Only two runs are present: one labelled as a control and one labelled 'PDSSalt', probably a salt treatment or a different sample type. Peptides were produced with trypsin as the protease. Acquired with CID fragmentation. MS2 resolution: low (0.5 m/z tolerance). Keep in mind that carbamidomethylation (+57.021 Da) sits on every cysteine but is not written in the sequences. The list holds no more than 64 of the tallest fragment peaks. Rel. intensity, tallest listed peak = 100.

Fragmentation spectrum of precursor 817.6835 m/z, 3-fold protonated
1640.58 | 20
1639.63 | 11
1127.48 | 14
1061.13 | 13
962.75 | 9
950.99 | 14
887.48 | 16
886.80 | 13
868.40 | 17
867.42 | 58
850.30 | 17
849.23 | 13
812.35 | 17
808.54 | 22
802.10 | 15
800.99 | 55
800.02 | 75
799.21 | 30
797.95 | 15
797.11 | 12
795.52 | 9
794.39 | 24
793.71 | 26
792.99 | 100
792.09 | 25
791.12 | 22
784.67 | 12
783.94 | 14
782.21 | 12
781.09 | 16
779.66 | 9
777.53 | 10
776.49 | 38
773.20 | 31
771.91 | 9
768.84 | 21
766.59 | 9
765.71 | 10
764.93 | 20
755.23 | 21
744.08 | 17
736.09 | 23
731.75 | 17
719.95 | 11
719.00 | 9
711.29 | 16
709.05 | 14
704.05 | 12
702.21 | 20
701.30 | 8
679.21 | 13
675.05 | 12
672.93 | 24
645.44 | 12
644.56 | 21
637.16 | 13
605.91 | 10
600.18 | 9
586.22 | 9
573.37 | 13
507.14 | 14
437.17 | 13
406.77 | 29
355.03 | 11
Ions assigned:
573.37,y7
644.56,y8
812.35,y10
406.77,y10++
1127.48,y13
792.99,y18++
886.80,y20++
950.99,y22++
679.21,b7
867.42,b9
1639.63,b17
794.39,y10-H2O
850.30,b9-NH3
784.67,b16++ or y18-NH3++
795.52,y10-H2O M+1
868.40,b9 M+1
Interpretation: MYQGAGAGMPGGMDEDAPAASGGAGPK
Confidence: 90%
Other possibilities: nothing close
Mods: none | Bonds covered: 7 of 26 | Precursor neutral mass: 2450.029 Da